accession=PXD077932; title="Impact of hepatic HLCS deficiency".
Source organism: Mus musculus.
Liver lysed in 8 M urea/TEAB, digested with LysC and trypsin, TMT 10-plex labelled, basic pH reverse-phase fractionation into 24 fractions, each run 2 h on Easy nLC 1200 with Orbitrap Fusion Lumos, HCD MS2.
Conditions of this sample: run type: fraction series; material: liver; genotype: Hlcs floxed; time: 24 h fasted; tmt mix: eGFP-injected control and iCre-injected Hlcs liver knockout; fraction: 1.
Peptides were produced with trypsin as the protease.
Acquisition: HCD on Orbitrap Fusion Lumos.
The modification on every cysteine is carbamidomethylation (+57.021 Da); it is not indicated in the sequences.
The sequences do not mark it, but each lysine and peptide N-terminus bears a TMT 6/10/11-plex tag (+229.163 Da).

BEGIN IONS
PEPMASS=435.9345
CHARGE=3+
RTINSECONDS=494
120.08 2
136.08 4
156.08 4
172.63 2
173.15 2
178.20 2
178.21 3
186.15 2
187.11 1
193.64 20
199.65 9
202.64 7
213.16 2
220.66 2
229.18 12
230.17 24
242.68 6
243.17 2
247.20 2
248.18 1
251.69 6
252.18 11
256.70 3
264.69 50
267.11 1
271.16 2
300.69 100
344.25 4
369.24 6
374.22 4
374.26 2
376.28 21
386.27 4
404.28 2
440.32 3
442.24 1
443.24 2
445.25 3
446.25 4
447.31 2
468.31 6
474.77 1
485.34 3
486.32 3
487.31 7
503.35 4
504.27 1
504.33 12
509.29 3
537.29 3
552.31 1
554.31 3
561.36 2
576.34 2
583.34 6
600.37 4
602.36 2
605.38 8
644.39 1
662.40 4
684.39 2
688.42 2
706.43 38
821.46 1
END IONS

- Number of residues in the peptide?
  It has 7 residues.

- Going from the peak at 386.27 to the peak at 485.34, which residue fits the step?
  A residue mass of 99.07, that of valine (V), matches the observed gap of 99.07.

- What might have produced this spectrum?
  RVN[+0.9840]TTQK, probability 99%

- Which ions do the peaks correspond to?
  376.28 -> y1, 504.33 -> y2, 605.38 -> y3, 706.43 -> y4, 821.46 -> y5, 386.27 -> b1, 193.64 -> b1++, 485.34 -> b2, 243.17 -> b2++, 600.37 -> b3, 300.69 -> b3++, 486.32 -> y2-H2O, 487.31 -> y2-NH3, 688.42 -> y4-H2O, 468.31 -> b2-NH3, 583.34 -> b3-NH3, 684.39 -> b4-NH3, 230.17 -> whole tag

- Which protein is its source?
  Large ribosomal subunit protein uL4 (Rpl4, Q9D8E6), residues 114 to 120.